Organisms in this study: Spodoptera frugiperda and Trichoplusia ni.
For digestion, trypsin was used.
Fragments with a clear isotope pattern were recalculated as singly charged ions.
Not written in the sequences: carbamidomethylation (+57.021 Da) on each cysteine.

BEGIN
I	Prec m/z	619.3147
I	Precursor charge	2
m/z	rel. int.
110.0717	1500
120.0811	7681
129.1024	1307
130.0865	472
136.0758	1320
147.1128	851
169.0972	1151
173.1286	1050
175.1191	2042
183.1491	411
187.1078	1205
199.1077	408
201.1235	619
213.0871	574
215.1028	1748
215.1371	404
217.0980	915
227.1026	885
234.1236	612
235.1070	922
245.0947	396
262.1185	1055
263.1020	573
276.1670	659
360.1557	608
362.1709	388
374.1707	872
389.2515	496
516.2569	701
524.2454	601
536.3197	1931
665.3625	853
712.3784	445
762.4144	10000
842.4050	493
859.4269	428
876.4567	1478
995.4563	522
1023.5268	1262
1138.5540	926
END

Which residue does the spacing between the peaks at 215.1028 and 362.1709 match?
Observed difference: 147.0681. Matching residue: phenylalanine (F). Residue mass: 147.0684.

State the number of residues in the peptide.
A total of 10 residues.

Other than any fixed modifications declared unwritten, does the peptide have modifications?
No.

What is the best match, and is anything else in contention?
VDFNPEFITR [0.99]

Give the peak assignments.
762.4144 y6, 120.0811 immonium F, 175.1191 y1, 536.3197 y4, 215.1028 b2, 876.4567 y7, 1023.5268 y8, 187.1078 a2, 262.1185 int. FN, 1138.5540 y9, 235.1070 int. DF-CO, 227.1026 int. PE, 374.1707 int. PEF, 665.3625 y5, 276.1670 y2, 234.1236 int. FN-CO, 263.1020 int. DF, 389.2515 y3, 859.4269 y7-NH3, 199.1077 int. PE-CO, 215.1371 int. IT, 362.1709 b3

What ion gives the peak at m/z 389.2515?
m/z 389.2515 is labelled y3, which refers to the last 3 residues (ITR), charge 1+.

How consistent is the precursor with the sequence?
Calculation gives m/z 619.3142, hence an error of +0.8 ppm.